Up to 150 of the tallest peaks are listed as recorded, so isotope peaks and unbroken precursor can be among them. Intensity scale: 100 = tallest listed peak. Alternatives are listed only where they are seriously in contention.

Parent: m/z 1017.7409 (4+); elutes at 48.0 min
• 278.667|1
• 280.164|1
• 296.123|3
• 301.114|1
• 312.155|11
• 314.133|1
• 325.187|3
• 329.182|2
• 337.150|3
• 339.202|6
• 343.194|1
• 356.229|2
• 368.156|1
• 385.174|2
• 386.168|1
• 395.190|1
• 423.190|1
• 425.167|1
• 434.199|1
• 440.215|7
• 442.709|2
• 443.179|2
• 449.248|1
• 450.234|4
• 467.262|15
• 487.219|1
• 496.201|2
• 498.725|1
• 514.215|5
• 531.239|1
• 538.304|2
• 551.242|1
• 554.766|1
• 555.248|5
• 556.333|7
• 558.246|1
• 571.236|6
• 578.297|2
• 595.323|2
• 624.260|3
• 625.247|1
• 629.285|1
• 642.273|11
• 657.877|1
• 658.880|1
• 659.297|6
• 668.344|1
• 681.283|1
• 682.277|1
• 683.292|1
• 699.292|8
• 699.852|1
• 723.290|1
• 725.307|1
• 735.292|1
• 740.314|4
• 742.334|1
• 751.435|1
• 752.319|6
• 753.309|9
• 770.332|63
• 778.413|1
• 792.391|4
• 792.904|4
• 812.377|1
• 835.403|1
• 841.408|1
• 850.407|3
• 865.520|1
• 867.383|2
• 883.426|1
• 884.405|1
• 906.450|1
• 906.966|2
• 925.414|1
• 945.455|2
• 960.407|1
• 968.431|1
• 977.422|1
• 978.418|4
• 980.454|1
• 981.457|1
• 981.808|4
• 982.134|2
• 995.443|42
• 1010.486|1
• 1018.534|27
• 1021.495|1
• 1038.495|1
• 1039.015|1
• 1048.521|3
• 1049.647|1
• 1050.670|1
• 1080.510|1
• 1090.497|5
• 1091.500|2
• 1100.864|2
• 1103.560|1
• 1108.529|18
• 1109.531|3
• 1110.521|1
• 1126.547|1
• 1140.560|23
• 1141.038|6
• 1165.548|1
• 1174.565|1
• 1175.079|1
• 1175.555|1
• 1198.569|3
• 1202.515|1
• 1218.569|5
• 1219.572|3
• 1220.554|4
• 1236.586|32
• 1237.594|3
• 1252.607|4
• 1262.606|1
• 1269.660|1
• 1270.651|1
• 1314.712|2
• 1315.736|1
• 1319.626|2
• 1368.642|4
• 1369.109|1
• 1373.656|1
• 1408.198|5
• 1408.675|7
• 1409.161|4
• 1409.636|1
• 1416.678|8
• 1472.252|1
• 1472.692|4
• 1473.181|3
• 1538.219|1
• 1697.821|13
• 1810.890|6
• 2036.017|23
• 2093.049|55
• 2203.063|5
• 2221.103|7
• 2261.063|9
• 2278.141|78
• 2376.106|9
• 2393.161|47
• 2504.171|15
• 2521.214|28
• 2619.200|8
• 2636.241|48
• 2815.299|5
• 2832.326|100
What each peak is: 556.333 (y4), 278.667 (y4++), 343.194 (y5++ +E), 1269.660 (y11), 699.852 (y12++ +E), 792.391 (y14++ +GQ), 1697.821 (y15 +N), 2036.017 (y18 +PQL), 2093.049 (y19 +G), 2221.103 (y20 +Q), 2278.141 (y21 +G), 2393.161 (y22 +N[Deamidated]), 2521.214 (y23 +Q), 2636.241 (y24 +D), 1416.678 (y26++ +PV), 385.174 (b4), 514.215 (b5 +E), 642.273 (b6 +Q), 770.332 (b7 +Q), 867.383 (b8 +P), 995.443 (b9 +Q), 1108.529 (b10 +I), 1236.586 (b11 +Q), 668.344 (y5-NH3), 2376.106 (y22-NH3), 2504.171 (y23-NH3), 1252.607 (y23-NH3++), 2619.200 (y24-NH3), 496.201 (b5-H2O), 624.260 (b6-H2O), 625.247 (b6-NH3), 752.319 (b7-H2O), 753.309 (b7-NH3), 977.422 (b9-H2O), 978.418 (b9-NH3), 1218.569 (b11-H2O), 742.334 (a7), 296.123 (internal-PDT-H2O), 301.114 (internal-QN[Deamidated]G), 312.155 (internal-PVD), 314.133 (internal-PDT), 325.187 (internal-QPV), 339.202 (internal-PQI), 368.156 (internal-EQQ-H2O), 386.168 (internal-EQQ), 440.215 (internal-QPVD), 443.179 (internal-PDTE), 467.262 (internal-QPQI), 571.236 (internal-PDTEQ), 699.292 (internal-PDTEQQ), 1109.531 (b10 iso1), 1219.572 (b11-H2O iso1), 1237.594 (b11 iso1)
Proposed sequence: APDTEQQPQIQPVDQN[Deamidated]GQGPQLNGQENSGNLVEQRPR
Estimated probability: 90%
Mods: deamidation on N16 | Monoisotopic mass: 4066.9329 Da | Precursor error: +0.4 ppm | Share of listed intensity explained: 66% | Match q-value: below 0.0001 | Protein match: Uncharacterized protein (SMACR_06808, A0A8S8ZMI6) | Position in protein: 402-438 | Taxon: Sordaria macrospora | Neutral mass: 4066.934 Da | Order not fixed by the main ion series: A1-T4, P12-V13, P20-L22, G24-Q25, N27-V32, Q34-R37

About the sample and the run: Taxonomy: Sordaria macrospora. Conditions of this sample: strain: R19027 (wild type); genotype: wild type; genome: PRJNA391581; material: mycelium; time: 7 days; medium: BMM liquid medium; method: trypsin digestion, pH 8. enzyme=trypsin.